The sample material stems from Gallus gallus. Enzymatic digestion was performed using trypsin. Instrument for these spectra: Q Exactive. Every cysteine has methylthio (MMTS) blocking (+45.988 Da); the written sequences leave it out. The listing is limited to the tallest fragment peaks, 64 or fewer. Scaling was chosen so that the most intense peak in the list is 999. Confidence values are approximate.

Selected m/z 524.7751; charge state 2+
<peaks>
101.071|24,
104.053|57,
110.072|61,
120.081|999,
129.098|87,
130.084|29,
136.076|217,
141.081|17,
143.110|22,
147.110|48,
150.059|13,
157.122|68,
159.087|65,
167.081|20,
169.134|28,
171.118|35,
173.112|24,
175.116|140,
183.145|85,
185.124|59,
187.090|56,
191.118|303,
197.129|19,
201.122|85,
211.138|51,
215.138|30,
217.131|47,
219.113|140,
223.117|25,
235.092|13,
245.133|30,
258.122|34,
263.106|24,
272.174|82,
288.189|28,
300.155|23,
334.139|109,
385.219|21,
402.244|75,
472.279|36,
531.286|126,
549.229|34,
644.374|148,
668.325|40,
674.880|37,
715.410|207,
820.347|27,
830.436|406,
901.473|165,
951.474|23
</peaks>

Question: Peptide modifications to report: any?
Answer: No modification to report.

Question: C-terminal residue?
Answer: That is arginine (R).

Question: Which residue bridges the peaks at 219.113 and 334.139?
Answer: The gap amounts to 115.026; the matching residue is aspartate (D) at residue mass 115.027.

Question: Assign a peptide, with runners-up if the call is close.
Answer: FADALENLR 99%

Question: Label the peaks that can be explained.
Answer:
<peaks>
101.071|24 unassigned,
104.053|57 unassigned,
110.072|61 unassigned,
120.081|999 F immonium,
129.098|87 unassigned,
130.084|29 unassigned,
136.076|217 unassigned,
141.081|17 unassigned,
143.110|22 unassigned,
147.110|48 unassigned,
150.059|13 unassigned,
157.122|68 unassigned,
159.087|65 unassigned,
167.081|20 unassigned,
169.134|28 unassigned,
171.118|35 unassigned,
173.112|24 unassigned,
175.116|140 y1,
183.145|85 unassigned,
185.124|59 unassigned,
187.090|56 unassigned,
191.118|303 a2,
197.129|19 unassigned,
201.122|85 unassigned,
211.138|51 unassigned,
215.138|30 unassigned,
217.131|47 unassigned,
219.113|140 b2,
223.117|25 unassigned,
235.092|13 unassigned,
245.133|30 unassigned,
258.122|34 unassigned,
263.106|24 unassigned,
272.174|82 unassigned,
288.189|28 unassigned,
300.155|23 internal-DAL,
334.139|109 b3,
385.219|21 y3-NH3,
402.244|75 y3,
472.279|36 unassigned,
531.286|126 y4,
549.229|34 unassigned,
644.374|148 y5,
668.325|40 unassigned,
674.880|37 unassigned,
715.410|207 y6,
820.347|27 unassigned,
830.436|406 y7,
901.473|165 y8,
951.474|23 unassigned
</peaks>

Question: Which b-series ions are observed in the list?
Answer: b2 and b3.

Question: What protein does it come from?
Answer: Rho GTPase activating protein 45 (ARHGAP45, A0A8V1ABJ6), residues 137 to 145 (not unique: other genes encoding it, 1).

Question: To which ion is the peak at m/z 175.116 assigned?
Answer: The ion at m/z 175.116 is y1, corresponding to the last residue (R), charge 1+.

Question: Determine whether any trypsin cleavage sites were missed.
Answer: Missed cleavages: none.